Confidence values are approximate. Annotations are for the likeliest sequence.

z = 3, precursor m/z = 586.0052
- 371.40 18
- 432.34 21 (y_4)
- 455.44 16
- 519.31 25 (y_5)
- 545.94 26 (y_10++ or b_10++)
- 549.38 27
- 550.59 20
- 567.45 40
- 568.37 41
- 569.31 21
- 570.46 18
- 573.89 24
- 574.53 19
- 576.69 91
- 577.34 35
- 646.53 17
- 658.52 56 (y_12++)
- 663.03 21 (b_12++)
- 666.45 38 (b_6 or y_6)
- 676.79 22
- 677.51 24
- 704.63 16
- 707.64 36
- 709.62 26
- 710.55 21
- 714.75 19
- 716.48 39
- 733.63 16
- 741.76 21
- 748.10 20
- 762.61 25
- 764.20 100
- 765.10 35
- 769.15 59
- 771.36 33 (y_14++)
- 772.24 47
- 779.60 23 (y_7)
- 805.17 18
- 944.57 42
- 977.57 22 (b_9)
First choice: ITILPQDPVIFSGSLR
ID confidence: 85%
Modifications: none; Molecular formula: C81H134N20O23; Calculated mass: 1754.9931 Da; Mass error: +0.4 ppm; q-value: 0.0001; Measured neutral mass: 1754.994 Da; Order taken from the database: I1-T2, P5-V9, I10-F11, G13-R16

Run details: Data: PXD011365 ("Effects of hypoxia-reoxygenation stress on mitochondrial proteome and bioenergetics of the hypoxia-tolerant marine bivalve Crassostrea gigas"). The sample was sourced from Magallana gigas. Conditions of this sample: material: gill mitochondria; extract: phosphoprotein-enriched mitochondrial proteins. For digestion, trypsin was used. Fragment masses are of low resolution, good to about 0.5 m/z.